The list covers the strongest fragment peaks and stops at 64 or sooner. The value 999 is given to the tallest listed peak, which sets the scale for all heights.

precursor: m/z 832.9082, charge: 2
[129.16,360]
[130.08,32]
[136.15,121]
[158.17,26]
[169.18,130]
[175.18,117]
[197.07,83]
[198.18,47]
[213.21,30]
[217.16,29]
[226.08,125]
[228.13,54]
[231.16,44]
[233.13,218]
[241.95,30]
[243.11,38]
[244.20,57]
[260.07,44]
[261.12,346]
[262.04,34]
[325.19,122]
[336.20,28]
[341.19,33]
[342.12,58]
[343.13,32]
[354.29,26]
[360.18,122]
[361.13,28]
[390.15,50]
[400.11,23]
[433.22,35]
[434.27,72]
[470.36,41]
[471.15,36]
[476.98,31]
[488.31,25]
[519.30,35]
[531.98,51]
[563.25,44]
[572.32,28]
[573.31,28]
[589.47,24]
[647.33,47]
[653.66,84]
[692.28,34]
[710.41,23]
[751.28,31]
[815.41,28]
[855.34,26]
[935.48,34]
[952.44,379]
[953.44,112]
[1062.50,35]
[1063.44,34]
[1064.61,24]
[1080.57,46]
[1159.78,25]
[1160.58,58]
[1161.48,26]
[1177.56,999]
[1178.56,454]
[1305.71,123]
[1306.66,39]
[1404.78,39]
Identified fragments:
y1	175.18
y3	434.27
y4	563.25
y5	692.28
y6	855.34
y7	952.44
y8	1080.57
y9	1177.56
y9^2+	589.47
y10	1305.71
y10^2+	653.66
y11	1404.78
b2	261.12
b3	360.18
b4	488.31
y1-NH3	158.17
y7-NH3	935.48
y8-H2O	1062.50
y9-NH3	1160.58
b2-H2O	243.11
b3-H2O	342.12
b4-H2O	470.36
a2	233.13
b3 13C	361.13
y7 13C	953.44
y9-NH3 13C	1161.48
y9 13C	1178.56
y10 13C	1306.66
Match: YPVKPQPYEEQMR (confidence 0.99)
Error: -0.6 ppm
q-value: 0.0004
Source protein: Regulating synaptic membrane exocytosis protein 2 (Rims2, Q9JIS1)
Location: 342-354
Protein's organism: Rattus norvegicus
Measured neutral mass: 1663.802 Da

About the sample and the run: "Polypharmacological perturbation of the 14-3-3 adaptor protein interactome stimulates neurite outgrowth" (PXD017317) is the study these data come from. The sample derives from Rattus norvegicus. Experimental condition: material: cortical neuron lysate; time: 7 days in vitro; extract: GST-14-3-3 epsilon pull-down. The digesting enzyme was trypsin. Source instrument: Orbitrap Fusion. The fragment scans are low resolution (about ±0.5 m/z).